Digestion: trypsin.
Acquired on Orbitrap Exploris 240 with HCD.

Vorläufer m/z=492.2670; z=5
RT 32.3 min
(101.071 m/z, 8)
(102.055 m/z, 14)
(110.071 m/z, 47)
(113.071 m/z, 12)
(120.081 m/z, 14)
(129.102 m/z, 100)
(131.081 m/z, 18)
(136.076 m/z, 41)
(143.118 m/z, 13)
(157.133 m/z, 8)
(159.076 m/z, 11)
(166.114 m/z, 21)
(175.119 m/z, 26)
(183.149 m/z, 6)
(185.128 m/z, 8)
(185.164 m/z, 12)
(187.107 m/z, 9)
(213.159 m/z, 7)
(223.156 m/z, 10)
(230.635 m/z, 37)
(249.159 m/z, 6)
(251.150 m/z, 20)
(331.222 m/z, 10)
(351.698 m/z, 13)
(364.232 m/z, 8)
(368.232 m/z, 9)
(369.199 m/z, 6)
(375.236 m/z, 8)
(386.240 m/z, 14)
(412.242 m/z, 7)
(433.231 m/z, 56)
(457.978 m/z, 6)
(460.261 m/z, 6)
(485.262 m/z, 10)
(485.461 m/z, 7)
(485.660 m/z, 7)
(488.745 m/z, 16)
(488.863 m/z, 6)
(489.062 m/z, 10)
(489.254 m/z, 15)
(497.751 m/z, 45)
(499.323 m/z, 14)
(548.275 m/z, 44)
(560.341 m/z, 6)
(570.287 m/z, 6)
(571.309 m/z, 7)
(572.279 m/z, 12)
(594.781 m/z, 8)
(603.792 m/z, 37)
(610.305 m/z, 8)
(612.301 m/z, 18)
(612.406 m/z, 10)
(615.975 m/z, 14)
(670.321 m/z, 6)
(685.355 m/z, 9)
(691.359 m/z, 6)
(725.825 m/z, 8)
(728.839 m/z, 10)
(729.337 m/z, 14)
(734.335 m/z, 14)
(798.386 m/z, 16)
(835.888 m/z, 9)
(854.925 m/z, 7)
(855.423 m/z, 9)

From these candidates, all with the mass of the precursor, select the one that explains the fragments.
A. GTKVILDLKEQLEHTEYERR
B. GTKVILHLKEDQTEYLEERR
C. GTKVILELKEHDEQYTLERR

Answer: B

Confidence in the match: 0.99
Labelled peaks: 101.071: immonium Q, 102.055: immonium E, 110.071: immonium H, 131.081: a2, 136.076: immonium Y, 159.076: b2, 166.114: y2++, 175.119: y1, 185.164: int. VI-CO, 213.159: int. VI, 223.156: int. LH-CO, 230.635: y3++, 251.150: int. LH, 331.222: y2, 351.698: y5++, 364.232: int. ILH, 368.232: b4-H2O, 375.236: b7++, 386.240: b4, 412.242: b11+++, 433.231: y6++, 460.261: y3, 488.745: y7-H2O++, 488.863: parent-NH3^5, 489.062: parent-NH3^5 13C, 497.751: y7++, 499.323: b5, 548.275: y8++, 560.341: b10++, 570.287: y13+++, 572.279: y4-NH3, 603.792: y9-NH3++, 612.301: y9++, 612.406: b6, 615.975: y14+++, 685.355: y5-NH3, 691.359: y16+++, 725.825: y11-NH3++, 734.335: y11++, 798.386: y12++, 854.925: y13++, 855.423: y13++ 13C